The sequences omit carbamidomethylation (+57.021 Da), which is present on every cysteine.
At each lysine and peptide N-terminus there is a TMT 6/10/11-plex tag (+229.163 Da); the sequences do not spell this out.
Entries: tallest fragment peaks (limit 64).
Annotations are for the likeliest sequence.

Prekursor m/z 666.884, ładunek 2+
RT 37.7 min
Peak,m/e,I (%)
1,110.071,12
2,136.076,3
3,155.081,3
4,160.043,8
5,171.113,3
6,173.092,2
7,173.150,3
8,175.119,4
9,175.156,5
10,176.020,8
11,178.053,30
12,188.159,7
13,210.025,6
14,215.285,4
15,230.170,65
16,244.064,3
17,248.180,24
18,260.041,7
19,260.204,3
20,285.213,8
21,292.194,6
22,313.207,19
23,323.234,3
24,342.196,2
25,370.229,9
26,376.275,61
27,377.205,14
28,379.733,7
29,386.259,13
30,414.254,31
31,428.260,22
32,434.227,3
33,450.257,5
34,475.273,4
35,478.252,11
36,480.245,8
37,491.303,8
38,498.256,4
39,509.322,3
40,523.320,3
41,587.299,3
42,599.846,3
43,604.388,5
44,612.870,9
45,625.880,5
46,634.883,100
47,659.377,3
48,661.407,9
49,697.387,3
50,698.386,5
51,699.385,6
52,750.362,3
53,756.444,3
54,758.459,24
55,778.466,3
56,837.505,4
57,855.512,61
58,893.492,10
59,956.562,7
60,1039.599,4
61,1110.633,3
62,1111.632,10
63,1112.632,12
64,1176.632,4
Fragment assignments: {"y1": 376.28, "y2": 491.30, "y3": 604.39, "y4": 661.41, "y5": 758.46, "y5++": 379.73, "y6": 855.51, "y6++": 428.26, "y7": 956.56, "b1": 377.21, "b2": 478.25, "y6-H2O": 837.51, "b2-CH4SO": 414.25, "b6-CH4SO": 778.47, "b7-CH4SO": 893.49, "a2": 450.26, "p-CH4SO++": 634.88, "int(PPGLD)": 480.25, "whole tag": 230.17}
Assignment: M(+15.99)TPPGLDK
Certainty: secure, 99%
Modifications: oxidation on M1; Calculated monoisotopic mass: 1331.7525 Da; Matched intensity: 61%; Bond coverage: 7 of 7; Measured neutral mass: 1331.753 Da; Residues whose order the peaks leave open: none

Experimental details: For digestion, trypsin was used.